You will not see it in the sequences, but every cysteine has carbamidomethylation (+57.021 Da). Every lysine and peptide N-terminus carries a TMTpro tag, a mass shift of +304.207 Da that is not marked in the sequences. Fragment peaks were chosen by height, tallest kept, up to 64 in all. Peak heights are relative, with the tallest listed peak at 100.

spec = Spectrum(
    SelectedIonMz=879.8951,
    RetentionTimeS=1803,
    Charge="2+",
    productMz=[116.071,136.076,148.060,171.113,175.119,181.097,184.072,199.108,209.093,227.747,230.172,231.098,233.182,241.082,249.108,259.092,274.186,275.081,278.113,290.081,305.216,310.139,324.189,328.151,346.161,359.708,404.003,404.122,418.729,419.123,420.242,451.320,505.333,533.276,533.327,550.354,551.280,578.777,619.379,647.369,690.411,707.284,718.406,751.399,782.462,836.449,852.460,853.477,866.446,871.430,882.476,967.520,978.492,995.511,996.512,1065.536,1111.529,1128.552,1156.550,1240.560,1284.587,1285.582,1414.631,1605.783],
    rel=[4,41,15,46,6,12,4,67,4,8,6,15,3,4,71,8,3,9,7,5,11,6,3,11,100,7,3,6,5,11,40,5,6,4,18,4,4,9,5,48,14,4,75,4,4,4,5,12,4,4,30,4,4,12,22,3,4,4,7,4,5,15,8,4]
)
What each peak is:
346.161 → y3+
718.406 → b4+
249.108 → y2+
199.108 → internal PT
647.369 → b3+
171.113 → internal PT-CO
136.076 → Imm-Y
420.242 → b1+
533.327 → b2+
148.060 → y1+
231.098 → y2-H2O+
690.411 → a4+
181.097 → internal PT-H2O
995.511 → b6+
419.123 → internal CEE
328.151 → y3-H2O+
305.216 → whole tag
275.081 → internal NC
259.092 → internal EE
278.113 → internal YN
404.122 → internal NCE
505.333 → a2+
619.379 → a3+
290.081 → internal CE
1284.587 → b8+
967.520 → a6+
241.082 → internal EE-H2O
978.492 → b6-NH3+
Top hit: DINAYNCEEPTE
Conf.: 99%
Also possible: none in contention
Mods: only the fixed ones | Formula: C67[13C]7H112N16[15N]2O29S | Monoisotopic mass: 1757.7739 Da | Error: +1.0 ppm | Matched intensity: 75% | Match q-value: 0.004 | Observed mass: 1757.776 Da | Specificity: one end was not made by the enzyme | Stretches of unproven order: Y5-N6, C7-E8

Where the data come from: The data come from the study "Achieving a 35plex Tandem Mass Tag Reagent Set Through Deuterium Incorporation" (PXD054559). Organism of origin: Homo sapiens. Sample details: material: cells. Proteolysis was carried out with trypsin. Precursors were fragmented using HCD.